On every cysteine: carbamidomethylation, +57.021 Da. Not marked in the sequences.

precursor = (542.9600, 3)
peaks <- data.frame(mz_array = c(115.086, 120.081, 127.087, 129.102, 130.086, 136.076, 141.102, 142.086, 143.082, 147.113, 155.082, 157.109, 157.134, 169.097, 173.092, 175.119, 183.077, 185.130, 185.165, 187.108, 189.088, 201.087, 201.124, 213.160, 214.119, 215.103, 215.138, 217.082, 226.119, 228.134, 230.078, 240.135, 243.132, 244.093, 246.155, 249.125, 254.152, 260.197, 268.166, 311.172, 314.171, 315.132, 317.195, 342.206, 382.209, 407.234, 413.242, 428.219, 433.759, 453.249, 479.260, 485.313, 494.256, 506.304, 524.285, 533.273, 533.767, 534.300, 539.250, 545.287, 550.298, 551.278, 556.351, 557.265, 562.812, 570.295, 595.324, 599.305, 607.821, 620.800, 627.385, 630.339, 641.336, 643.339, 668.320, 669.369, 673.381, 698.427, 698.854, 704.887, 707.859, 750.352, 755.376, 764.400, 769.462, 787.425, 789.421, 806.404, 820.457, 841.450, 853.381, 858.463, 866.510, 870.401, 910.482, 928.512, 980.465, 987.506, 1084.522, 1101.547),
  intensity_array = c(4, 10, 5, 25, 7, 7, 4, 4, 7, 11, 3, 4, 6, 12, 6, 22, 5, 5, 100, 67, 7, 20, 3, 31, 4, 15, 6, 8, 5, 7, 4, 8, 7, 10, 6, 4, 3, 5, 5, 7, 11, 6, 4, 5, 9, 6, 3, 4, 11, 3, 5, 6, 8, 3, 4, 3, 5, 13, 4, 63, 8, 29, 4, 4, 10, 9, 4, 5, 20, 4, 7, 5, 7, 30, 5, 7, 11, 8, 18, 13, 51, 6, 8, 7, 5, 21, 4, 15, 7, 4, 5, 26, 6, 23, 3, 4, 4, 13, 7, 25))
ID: VIEAINEANKPMAAR
Certainty: 99%
Error: +1.4 ppm; Intensity explained: 55%; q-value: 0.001; Stretches of unproven order: P11-M12
Assigned peaks: 115.086 is int(AA-CO), 143.082 is int(AA), 157.109 is y1-H2O+, 157.134 is int(AI-CO), 173.092 is int(EA-CO), 175.119 is y1+, 183.077 is int(EA-H2O), 185.130 is int(AI), 185.165 is a2+, 201.087 is int(EA), 213.160 is b2+, 215.138 is int(IE-CO), 228.134 is int(IN), 243.132 is int(IE), 244.093 is int(NE), 246.155 is y2+, 314.171 is int(IEA), 315.132 is int(NEA), 317.195 is y3+, 342.206 is b3+, 413.242 is b4+, 494.256 is y9++, 545.287 is y5+, 551.278 is y10++, 599.305 is y11-NH3++, 607.821 is y11++, 643.339 is y12++, 673.381 is y6+, 698.854 is y13-H2O++, 707.859 is y13++, 764.400 is y14++, 787.425 is y7+, 858.463 is y8+, 987.506 is y9+, 1084.522 is y10-NH3+, 1101.547 is y10+

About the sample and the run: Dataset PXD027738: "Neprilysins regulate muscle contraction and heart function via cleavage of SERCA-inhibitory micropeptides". The sample was taken from Drosophila melanogaster. Experimental condition: material: third instar larvae; genotype: mef2-Gal4 > UAS-Nep4A::roGFP (muscle overexpression of GFP-tagged Nep4); treatment: bait: Nep4A::roGFP; extract: anti-GFP pull-down, on-bead tryptic digest. Digestion: trypsin. What were the spectra measured on? Q Exactive.